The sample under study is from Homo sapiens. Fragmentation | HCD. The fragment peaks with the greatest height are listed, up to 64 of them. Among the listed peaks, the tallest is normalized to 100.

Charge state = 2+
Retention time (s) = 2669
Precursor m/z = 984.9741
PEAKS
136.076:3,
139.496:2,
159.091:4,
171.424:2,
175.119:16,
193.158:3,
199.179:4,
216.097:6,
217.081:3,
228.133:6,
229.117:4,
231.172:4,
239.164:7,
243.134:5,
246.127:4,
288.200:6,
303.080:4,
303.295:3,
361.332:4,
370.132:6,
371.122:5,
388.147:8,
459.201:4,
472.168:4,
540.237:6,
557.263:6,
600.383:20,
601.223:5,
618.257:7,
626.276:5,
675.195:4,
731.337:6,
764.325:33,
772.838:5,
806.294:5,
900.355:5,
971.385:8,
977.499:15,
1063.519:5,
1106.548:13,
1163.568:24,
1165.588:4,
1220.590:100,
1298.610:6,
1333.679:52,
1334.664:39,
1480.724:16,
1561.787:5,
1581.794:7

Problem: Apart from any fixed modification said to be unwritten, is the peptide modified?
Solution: Negative.

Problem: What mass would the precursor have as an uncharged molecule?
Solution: M = (m/z − 1.00728) × 2 = 1967.934 Da.

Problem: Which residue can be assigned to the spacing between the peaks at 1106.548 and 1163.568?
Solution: Peak-to-peak difference 57.020; matches glycine (G), residue mass 57.021.

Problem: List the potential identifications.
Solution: TNGDTFLGGEDFDQALLR
Probability: 90%

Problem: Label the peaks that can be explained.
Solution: 175.119: y1 | 216.097: b2 | 217.081: int DT | 228.133: int LGG | 288.200: y2 | 370.132: b4-18 | 371.122: b4-17 | 388.147: b4 | 472.168: b5-17 | 600.383: y5 | 618.257: b6-18 | 731.337: b7-18 | 977.499: y8 | 1106.548: y9 | 1163.568: y10 | 1220.590: y11 | 1333.679: y12 | 1480.724: y13 | 1581.794: y14